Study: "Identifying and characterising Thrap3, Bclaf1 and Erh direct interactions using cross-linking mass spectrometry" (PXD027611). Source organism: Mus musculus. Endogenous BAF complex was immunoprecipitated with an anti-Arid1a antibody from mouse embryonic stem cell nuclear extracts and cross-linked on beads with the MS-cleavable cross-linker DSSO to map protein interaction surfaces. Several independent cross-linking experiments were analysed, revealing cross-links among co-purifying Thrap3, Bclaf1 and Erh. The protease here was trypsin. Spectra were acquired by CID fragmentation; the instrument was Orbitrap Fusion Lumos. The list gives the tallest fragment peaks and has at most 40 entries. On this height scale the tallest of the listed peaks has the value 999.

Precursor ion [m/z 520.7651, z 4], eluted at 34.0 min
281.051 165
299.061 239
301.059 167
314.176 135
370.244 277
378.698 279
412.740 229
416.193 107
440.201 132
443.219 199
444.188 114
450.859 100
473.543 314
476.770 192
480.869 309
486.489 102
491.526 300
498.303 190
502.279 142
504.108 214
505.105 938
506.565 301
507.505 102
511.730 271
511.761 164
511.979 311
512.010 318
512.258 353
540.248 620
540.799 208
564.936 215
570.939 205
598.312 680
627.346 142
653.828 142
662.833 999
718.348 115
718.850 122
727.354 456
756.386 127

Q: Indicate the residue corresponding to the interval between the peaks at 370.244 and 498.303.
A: Gap 128.059: glutamine (Q), residue mass 128.059.

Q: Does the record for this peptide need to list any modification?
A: None.

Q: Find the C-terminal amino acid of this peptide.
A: R, that is, arginine.

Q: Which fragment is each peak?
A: 412.740 y7^2, 476.770 y8^2 +Q, 540.799 y9^2 +Q, 598.312 y10^2 +D, 662.833 y11^2 +E, 727.354 y12^2 +E, 570.939 y14^3 +QE, 370.244 b3 +KLQ, 498.303 b4 +Q, 627.346 b5 +E, 314.176 b5^2, 756.386 b6 +E, 378.698 b6^2, 443.219 b7^2 +E, 653.828 y11-H2O^2, 718.348 y12-H2O^2, 718.850 y12-H2O^2+i

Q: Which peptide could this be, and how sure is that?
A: KLQQEEEDQQLALQSHR
Probability correct: 0.99